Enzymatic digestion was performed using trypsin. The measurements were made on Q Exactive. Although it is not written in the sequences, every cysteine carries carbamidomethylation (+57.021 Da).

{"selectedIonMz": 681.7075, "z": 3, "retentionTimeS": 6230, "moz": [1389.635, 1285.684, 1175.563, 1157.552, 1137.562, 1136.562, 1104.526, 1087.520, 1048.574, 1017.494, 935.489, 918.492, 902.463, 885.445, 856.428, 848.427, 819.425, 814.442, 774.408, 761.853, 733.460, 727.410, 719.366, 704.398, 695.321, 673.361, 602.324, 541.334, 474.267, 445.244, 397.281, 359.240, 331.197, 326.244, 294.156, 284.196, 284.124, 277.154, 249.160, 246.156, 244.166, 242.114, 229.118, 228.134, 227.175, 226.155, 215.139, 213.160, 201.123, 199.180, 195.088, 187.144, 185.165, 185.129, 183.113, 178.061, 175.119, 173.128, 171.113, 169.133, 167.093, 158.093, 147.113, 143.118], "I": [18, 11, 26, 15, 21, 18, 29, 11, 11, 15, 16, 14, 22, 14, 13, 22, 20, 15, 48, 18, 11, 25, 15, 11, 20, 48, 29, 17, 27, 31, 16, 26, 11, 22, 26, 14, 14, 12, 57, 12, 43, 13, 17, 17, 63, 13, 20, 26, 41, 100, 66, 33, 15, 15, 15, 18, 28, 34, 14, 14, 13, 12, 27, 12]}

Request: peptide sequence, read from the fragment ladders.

Taking the precursor at m/z 681.7075 with its charge of 3+, we get a neutral mass of 2042.101 Da.

Beginning at water plus a proton (19.018), read the y ions from the C-terminus:
y1 175.119: +156.101 = R
y2 246.156: +71.037 = A
y3 359.240: +113.084 = L/I
y4 474.267: +115.027 = D
y5 602.324: +128.057 = Q
y6 673.361: +71.037 = A
y7 774.408: +101.047 = T
y8 902.463: +128.055 = Q
y9 1017.494: +115.031 = D
y10 1104.526: +87.032 = S
y11 1175.563: +71.037 = A
Last y -> MH+ (whole peptide): 867.54 = a gap, left open

b ladder from the N-terminus, baseline proton = 1.007:
b2 227.175: +226.168 = a gap consistent with L/I + L/I
b3 326.244: +99.069 = V
b4 397.281: +71.037 = A

Joining the ladders at b 397.281 and y 1175.563: 471.27 = a gap, left open

So far the sequence reads [226.168]VA[471.27]ASDQTAQDLAR, with masses in place of the unread parts. L is written for L/I.

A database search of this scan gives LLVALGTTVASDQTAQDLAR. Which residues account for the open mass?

Gap 226.168 -> LL (226.168)
Gap 471.27 -> LGTTV (471.269)
Its calculated mass is 2042.101 Da, and the precursor gives 2042.101.

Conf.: 99%
Fragment matches: 158.093: y1-NH3+ | 175.119: y1+ | 199.180: a2+ | 227.175: b2+ | 246.156: y2+ | 284.196: internal LVA | 326.244: b3+ | 359.240: y3+ | 397.281: b4+ | 474.267: y4+ | 602.324: y5+ | 673.361: y6+ | 774.408: y7+ | 885.445: y8-NH3+ | 902.463: y8+ | 1017.494: y9+ | 1104.526: y10+ | 1157.552: y11-H2O+ | 1175.563: y11+